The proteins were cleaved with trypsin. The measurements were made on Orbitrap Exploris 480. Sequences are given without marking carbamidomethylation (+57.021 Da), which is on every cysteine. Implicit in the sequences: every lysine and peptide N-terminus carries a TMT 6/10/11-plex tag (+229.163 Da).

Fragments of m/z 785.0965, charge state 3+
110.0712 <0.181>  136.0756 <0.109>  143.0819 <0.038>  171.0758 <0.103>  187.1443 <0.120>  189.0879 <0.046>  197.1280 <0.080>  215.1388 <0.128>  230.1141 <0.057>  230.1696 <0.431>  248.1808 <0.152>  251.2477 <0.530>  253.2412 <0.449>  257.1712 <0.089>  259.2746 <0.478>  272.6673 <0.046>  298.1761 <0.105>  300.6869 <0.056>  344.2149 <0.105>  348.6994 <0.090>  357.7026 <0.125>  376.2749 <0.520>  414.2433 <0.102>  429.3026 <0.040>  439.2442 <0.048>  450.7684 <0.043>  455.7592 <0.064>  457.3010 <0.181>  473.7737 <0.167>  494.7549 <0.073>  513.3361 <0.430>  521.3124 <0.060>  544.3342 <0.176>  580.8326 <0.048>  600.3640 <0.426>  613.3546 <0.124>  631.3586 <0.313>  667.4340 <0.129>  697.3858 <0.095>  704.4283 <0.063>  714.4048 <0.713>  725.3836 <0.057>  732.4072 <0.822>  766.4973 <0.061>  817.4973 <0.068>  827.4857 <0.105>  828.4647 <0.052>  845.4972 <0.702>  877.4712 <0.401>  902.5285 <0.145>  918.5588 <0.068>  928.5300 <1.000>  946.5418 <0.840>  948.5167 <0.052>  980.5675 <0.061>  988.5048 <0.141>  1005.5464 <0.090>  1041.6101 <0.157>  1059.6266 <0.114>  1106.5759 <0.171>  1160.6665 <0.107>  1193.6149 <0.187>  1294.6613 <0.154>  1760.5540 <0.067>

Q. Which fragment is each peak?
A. 376.2749: y1 +K, 513.3361: y2 +H, 257.1712: y2++, 600.3640: y3 +S, 300.6869: y3++, 714.4048: y4 +N, 357.7026: y4++, 877.4712: y5 +Y, 439.2442: y5++, 1005.5464: y6 +Q, 1106.5759: y7 +T, 1193.6149: y8 +S, 1294.6613: y9 +T, 344.2149: b1 +N, 457.3010: b2 +L, 544.3342: b3 +S, 631.3586: b4 +S, 732.4072: b5 +T, 845.4972: b6 +L, 946.5418: b7 +T, 1059.6266: b8 +L, 1160.6665: b9 +T, 697.3858: y4-NH3, 348.6994: y4-H2O++, 988.5048: y6-NH3, 494.7549: y6-NH3++, 613.3546: b4-H2O, 827.4857: b6-H2O, 828.4647: b6-NH3, 928.5300: b7-H2O, 1041.6101: b8-H2O, 429.3026: a2, 817.4973: a6, 171.0758: int. ST-H2O, 187.1443: int. TL-CO, 189.0879: int. ST, 197.1280: int. TL-H2O, 215.1388: int. TL, 230.1141: int. TQ, 110.0712: imm. H, 136.0756: imm. Y, 230.1696: whole tag

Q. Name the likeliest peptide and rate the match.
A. NLSSTLTLTSTQYNSHK
Certainty: high, 99%

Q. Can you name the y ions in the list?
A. y1, y2, y3, y4, y5, y6, y7, y8 and y9.

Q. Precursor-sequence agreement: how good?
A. The m/z calculates to 785.0970, so the error is -0.6 ppm.

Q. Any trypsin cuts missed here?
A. No.